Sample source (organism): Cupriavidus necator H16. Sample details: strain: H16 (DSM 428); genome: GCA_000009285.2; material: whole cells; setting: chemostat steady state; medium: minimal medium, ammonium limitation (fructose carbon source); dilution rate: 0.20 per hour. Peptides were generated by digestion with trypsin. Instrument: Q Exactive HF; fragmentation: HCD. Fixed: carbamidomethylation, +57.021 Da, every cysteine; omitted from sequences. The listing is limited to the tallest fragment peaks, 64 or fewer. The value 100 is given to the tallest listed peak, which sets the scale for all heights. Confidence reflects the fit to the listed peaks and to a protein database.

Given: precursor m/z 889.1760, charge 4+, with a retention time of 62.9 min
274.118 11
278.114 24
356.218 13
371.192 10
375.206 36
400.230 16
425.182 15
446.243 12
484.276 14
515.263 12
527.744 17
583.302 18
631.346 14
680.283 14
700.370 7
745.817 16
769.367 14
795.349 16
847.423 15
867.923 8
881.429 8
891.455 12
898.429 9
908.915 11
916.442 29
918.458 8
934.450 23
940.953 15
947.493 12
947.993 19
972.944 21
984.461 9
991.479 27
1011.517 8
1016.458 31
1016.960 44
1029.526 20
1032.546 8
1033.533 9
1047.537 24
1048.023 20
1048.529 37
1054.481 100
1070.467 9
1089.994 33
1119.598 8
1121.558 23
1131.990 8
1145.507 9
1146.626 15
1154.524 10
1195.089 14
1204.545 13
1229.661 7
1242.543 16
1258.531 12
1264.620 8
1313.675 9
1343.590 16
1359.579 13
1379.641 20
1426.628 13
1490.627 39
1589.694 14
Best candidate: IELQFSESLVTQFSGANLVMTGM[Oxidation]PGMADHAPMK (prob. 55%) or IELQFSESLVTQFSGANLVM[Oxidation]TGMPGMADHAPMK (prob. 45%)
Positional isomers that this scan does not fully resolve.
Protein: Copper homeostasis periplasmic binding protein CopC (copC, Q0JZ59) | Residues: 46-78 | Organism: Cupriavidus necator | Measured neutral mass: 3552.675 Da
Peak assignments (first sequence):
- y3, 375.206
- y4, 446.243
- y5, 583.302
- y7, 769.367
- y10, 1054.481
- y10++, 527.744
- y12, 1258.531
- y13, 1359.579
- y14, 1490.627
- y14++, 745.817
- y15, 1589.694
- y15++, 795.349
- y17++, 908.915
- y19++, 972.944
- y20++, 1016.458
- y21++, 1089.994
- y23++, 1204.545
- b3, 356.218
- b4, 484.276
- b5, 631.346
- b7, 847.423
- b8, 934.450
- b9, 1047.537
- y14-CH4SO, 1426.628
- y20-CH4SO++, 984.461
- y22-NH3++, 1145.507
- b6-H2O, 700.370
- b8-H2O, 916.442
- b9-H2O, 1029.526
- internal ELQ, 371.192
- y20++ isotope, 1016.960